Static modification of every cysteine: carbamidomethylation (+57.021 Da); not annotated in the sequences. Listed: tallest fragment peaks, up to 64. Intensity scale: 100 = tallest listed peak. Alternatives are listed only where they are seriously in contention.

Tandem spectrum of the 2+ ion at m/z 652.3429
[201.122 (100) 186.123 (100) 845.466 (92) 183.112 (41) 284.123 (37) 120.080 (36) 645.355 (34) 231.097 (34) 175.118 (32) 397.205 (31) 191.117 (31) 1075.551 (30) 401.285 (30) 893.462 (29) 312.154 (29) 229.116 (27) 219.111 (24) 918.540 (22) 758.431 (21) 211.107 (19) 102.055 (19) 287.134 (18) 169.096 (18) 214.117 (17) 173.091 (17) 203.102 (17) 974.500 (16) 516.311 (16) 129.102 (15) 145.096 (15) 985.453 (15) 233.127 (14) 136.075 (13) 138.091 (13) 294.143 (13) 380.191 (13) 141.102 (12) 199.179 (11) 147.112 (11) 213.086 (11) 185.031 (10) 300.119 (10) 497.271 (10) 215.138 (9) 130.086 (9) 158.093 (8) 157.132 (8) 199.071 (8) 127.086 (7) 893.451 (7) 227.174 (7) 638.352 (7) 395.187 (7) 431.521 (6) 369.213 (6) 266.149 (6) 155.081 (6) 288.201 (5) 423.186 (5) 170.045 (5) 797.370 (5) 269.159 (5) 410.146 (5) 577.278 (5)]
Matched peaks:
y1 +R	175.118
y2 +I	288.201
y3 +L	401.285
y4 +D	516.311
y5 +E	645.355
y6 +I	758.431
y7 +S	845.466
y8 +E	974.500
y9 +T	1075.551
b2 +EV	229.116
y1-NH3	158.093
b2-H2O	211.107
b3-H2O	312.154
a1	102.055
a2	201.122
Rank 1: EVTESIEDLIR (prob. 0.99)
Observed mass: 1302.671 Da
Residues the ladder does not order: E1-V2

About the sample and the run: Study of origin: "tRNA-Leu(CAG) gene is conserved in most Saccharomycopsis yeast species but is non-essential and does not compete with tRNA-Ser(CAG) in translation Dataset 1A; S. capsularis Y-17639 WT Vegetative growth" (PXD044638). organism=Saccharomycopsis capsularis. Sample details: strain: NRRL Y-17639; genotype: wild type; material: cells; medium: YPD agar; time: vegetative growth, 3 days. Proteolysis: trypsin. Analysis was carried out on Q Exactive. Where isotope peaks gave a fragment's charge, it was converted to its singly charged m/z.